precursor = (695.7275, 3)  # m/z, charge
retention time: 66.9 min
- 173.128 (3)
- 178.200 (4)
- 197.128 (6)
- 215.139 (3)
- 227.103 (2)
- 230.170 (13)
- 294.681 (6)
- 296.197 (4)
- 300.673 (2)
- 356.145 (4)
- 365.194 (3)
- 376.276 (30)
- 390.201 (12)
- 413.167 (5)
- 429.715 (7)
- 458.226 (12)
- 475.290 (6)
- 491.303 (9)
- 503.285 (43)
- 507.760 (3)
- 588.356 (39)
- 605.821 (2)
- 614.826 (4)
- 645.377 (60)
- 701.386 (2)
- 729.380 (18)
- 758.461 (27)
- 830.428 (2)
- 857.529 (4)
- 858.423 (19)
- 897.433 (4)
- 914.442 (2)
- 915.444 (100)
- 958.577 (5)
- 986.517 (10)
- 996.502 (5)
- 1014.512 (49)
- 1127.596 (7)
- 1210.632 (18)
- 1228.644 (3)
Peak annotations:
  376.276 y1+ +K(tmt)
  491.303 y2+ +D
  588.356 y3+ +P
  294.681 y3++
  645.377 y4+ +G
  758.461 y5+ +L
  857.529 y6+ +V
  958.577 y7+ +T
  390.201 b1+ +(tmt)-C(cam)
  503.285 b2+ +I
  729.380 b4+ +PE
  858.423 b5+ +E
  915.444 b6+ +G
  1014.512 b7+ +V
  1127.596 b8+ +L
  1228.644 b9+ +T
  897.433 b6-H2O+
  996.502 b7-H2O+
  1210.632 b9-H2O+
  475.290 a2+
  701.386 a4+
  830.428 a5+
  986.517 a7+
  197.128 internal LT-H2O
  215.139 internal LT
  227.103 internal PE
  356.145 internal PEE
  413.167 internal PEEG
  230.170 whole tag
Assignment: (tmt)-C(cam)IPEEGVLTVLGPDK(tmt) [0.99]
PTMs: a TMT 6/10/11-plex tag on the N-terminus, carbamidomethylation on C1 and a TMT 6/10/11-plex tag on K15
Theoretical neutral mass: 2084.1593 Da
Mass error: +0.6 ppm
Explained intensity: 92%
Backbone bonds with an ion: 13 of 14
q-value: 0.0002
Species: Mus musculus
Precursor neutral mass: 2084.161 Da

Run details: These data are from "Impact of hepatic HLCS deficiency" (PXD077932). The sample was taken from Mus musculus. Conditions of this sample: run type: fraction series; material: liver; genotype: Hlcs floxed; time: 24 h fasted; tmt mix: eGFP-injected control and iCre-injected Hlcs liver knockout; fraction: 4. Enzymatic digestion was performed using trypsin. Spectra were acquired by HCD fragmentation; the instrument was Orbitrap Fusion Lumos.